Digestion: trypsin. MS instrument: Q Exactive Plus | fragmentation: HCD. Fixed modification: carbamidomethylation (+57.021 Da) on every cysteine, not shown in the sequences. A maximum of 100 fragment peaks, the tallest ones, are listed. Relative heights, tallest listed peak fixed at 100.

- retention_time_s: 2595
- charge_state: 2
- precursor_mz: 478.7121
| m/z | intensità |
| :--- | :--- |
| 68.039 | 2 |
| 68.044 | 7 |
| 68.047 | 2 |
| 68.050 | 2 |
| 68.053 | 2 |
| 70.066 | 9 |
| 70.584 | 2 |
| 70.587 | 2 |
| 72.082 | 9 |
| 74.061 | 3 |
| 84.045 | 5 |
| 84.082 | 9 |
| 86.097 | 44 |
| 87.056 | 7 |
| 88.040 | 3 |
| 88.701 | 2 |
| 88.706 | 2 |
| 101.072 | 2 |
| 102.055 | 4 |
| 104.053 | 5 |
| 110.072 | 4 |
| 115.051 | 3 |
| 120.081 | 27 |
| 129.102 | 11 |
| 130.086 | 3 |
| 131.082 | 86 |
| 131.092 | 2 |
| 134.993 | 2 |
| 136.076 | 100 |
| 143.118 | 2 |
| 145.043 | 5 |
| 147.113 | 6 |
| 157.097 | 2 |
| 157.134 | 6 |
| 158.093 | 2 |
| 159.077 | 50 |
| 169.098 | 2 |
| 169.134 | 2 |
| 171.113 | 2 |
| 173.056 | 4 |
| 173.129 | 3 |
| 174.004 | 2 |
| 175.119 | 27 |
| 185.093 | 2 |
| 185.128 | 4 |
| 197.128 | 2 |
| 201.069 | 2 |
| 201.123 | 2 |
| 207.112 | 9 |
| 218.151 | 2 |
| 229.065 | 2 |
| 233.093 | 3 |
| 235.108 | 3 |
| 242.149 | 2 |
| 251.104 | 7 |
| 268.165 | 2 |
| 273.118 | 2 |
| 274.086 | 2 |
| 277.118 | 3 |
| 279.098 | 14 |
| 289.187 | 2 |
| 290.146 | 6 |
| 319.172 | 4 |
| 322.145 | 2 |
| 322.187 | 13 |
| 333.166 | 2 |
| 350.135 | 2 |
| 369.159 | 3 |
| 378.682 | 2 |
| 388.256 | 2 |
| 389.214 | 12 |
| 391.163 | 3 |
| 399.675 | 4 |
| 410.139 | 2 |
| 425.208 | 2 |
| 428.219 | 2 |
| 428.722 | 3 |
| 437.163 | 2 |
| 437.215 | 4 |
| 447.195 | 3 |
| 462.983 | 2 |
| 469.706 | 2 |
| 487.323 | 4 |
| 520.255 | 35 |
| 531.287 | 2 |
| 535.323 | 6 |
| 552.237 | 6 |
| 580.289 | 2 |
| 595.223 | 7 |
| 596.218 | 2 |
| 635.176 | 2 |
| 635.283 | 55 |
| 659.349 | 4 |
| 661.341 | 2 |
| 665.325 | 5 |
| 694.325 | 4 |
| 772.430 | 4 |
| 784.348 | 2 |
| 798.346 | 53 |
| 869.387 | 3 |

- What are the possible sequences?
  SAYDMVDR (confidence 0.99)

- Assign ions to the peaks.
  V immonium 72.082
D immonium 88.040
M immonium 104.053
a2 131.082
Y immonium 136.076
y1-NH3 158.093
b2 159.077
y1 175.119
int(AY-CO) 207.112
int(AY) 235.108
int(YD-CO) 251.104
y2-NH3 273.118
int(YD) 279.098
y2 290.146
int(AYD) 350.135
y3 389.214
y6-NH3++ 391.163
y6++ 399.675
int(YDM) 410.139
b4 437.163
p-H2O++ 469.706
y4 520.255
y5 635.283
y6 798.346
y7 869.387

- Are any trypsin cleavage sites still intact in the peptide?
  Missed sites: 0.

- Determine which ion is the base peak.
  The signal at m/z 136.076 corresponds to Y immonium, namely the immonium ion of tyrosine.